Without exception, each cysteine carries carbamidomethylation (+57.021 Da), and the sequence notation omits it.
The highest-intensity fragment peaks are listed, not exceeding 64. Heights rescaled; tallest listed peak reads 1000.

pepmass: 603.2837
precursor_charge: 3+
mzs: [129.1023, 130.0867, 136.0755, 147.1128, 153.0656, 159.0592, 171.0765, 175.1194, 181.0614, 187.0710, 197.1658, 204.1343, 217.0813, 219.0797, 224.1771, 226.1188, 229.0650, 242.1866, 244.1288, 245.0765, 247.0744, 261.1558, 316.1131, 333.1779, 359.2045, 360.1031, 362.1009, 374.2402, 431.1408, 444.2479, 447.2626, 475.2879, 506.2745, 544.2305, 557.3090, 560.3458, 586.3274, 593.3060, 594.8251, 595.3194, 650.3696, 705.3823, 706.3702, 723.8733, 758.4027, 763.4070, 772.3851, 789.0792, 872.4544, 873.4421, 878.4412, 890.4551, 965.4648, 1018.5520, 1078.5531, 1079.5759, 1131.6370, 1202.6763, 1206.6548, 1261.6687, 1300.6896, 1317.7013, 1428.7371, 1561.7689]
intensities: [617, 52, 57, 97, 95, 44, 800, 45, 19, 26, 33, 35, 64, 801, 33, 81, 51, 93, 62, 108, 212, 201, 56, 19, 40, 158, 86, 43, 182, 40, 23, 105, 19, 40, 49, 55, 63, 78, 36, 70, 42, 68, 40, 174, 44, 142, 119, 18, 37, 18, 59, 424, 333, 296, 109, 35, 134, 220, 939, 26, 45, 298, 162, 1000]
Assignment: DMDEDALKGQTETLNK
Match probability: 99%
Alternatives: -
Modified residues: none; Molecular formula: C73H122N20O31S; Monoisotopic mass: 1806.8306 Da; Error: -0.7 ppm; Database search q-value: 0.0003; Source protein: Glutathione S-transferase omega (NEMVEDRAFT_v1g210927, A7SEA2); Residues: 169-184
Peak annotations:
  147.1128 y(1)
  261.1558 y(2)
  374.2402 y(3)
  475.2879 y(4)
  705.3823 y(6)
  890.4551 y(8)
  1018.5520 y(9)
  1131.6370 y(10)
  1202.6763 y(11)
  1317.7013 y(12)
  723.8733 y(13)^2
  1561.7689 y(14)
  247.0744 b(2)
  362.1009 b(3)
  129.1023 y(1)-H2O
  130.0867 y(1)-NH3
  244.1288 y(2)-NH3
  872.4544 y(8)-H2O
  1428.7371 y(13)-H2O
  772.3851 y(14)-H2O^2
  229.0650 b(2)-H2O
  219.0797 a(2)
  187.0710 internal-DA
  217.0813 internal-DE-CO
  242.1866 internal-LK
  245.0765 internal-DE
  316.1131 internal-EDA
  360.1031 internal-DED
  431.1408 internal-DEDA

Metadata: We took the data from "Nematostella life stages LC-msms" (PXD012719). Taxon: Nematostella vectensis. Digestion was done with trypsin. Measurements were performed with Q Exactive as the instrument. Multiply charged fragments may be listed at their singly charged m/z, since the data were charge-deconvoluted.